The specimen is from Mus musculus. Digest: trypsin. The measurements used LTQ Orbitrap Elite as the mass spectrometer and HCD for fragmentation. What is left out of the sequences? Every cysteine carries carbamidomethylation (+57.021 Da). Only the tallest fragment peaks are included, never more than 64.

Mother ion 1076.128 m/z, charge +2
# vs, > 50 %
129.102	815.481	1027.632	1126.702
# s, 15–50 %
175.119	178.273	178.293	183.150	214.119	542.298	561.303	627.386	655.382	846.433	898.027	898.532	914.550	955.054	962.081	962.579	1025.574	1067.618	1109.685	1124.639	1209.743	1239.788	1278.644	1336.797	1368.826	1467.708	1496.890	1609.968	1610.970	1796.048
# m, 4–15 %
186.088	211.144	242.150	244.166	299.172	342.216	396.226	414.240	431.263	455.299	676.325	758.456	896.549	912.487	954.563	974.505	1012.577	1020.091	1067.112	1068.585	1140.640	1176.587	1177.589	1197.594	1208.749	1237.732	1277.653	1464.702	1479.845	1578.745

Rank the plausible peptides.
LDKGQIQEIVLVGGSTRIPK (confidence 0.99)

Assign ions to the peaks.
  129.102 y1-H2O
  183.150 int. IP-CO
  186.088 int. GQ
  211.144 int. IP
  214.119 int. VGG
  242.150 int. QI
  244.166 y2
  299.172 int. GQI
  396.226 b4-H2O
  414.240 b4
  542.298 b5
  627.386 a6
  655.382 b6
  758.456 y7
  815.481 y8
  896.549 y9-H2O
  898.027 y17^2+
  898.532 y17^2+ 13C
  912.487 b8
  914.550 y9
  954.563 b18^2+
  962.081 y18^2+
  962.579 y18^2+ 13C
  1025.574 b9
  1027.632 y10
  1067.618 precursor-NH3^2+
  1109.685 y11-NH3
  1124.639 b10
  1126.702 y11
  1237.732 b11
  1239.788 y12
  1336.797 b12
  1368.826 y13
  1496.890 y14
  1609.968 y15
  1610.970 y15 13C